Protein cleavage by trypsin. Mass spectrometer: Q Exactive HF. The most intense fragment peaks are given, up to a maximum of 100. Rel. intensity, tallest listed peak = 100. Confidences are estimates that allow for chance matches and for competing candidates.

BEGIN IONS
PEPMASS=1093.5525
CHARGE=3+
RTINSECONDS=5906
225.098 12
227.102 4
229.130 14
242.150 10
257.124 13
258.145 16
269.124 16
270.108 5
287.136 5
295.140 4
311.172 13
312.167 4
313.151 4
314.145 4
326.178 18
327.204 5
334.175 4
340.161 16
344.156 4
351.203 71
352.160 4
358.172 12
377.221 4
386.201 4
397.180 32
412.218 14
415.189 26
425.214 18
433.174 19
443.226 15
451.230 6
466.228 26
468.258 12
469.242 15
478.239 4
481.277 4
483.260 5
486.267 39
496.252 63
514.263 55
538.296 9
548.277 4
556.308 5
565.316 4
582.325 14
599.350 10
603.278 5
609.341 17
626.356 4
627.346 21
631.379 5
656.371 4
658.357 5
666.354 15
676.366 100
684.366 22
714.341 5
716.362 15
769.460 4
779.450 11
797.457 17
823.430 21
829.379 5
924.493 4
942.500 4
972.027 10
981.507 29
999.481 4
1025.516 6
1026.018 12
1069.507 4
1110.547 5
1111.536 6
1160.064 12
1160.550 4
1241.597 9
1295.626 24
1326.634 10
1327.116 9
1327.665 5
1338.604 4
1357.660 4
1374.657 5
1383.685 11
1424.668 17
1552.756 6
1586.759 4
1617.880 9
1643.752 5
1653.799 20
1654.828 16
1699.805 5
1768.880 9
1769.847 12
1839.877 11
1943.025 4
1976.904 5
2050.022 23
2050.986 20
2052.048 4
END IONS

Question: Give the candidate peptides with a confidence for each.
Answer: AGGATGVIGIYGPDPLADTKEGQEGTFPLDFGK
Estimated confidence: 90%
Competing matches: none close

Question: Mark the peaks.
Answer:
- a4, 229.130
- b4, 257.124
- int. KE, 258.145
- int. GPD, 270.108
- int. GGAT, 287.136
- int. GVIG, 327.204
- y3-NH3, 334.175
- b5-H2O, 340.161
- y3, 351.203
- b5, 358.172
- b6-H2O, 397.180
- y7^2, 412.218
- b6, 415.189
- int. YGPD, 433.174
- int. KEGQ, 443.226
- y4, 466.228
- a7, 486.267
- b7-H2O, 496.252
- b7, 514.263
- a8, 599.350
- b8-H2O, 609.341
- b8, 627.346
- a9, 656.371
- y6-H2O, 658.357
- b9-H2O, 666.354
- y6, 676.366
- b9, 684.366
- a10, 769.460
- b10-H2O, 779.450
- b10, 797.457
- y7, 823.430
- y8, 924.493
- b11-H2O, 942.500
- y9, 981.507
- y19^2, 1025.516
- y19^2 13C, 1026.018
- y10, 1110.547
- y22^2, 1160.064
- y23^2, 1241.597
- y12, 1295.626
- y25^2, 1326.634
- y26-NH3^2, 1374.657
- y13, 1424.668
- y14, 1552.756
- y15, 1653.799
- y17, 1839.877
- y19, 2050.022

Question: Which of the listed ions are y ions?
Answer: y3, y4, y6, y7, y8, y9, y10, y12, y13, y14, y15, y17, y19, y22, y23 and y25.

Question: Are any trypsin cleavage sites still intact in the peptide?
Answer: 1, on the C-terminal side of K20.

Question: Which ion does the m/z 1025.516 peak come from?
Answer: Peak m/z 1025.516 -> y19^2: the last 19 residues (PLADTKEGQEGTFPLDFGK), charge 2+.

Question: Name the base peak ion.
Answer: That's y6 at m/z 676.366, in other words the last 6 residues (PLDFGK), charge 1+.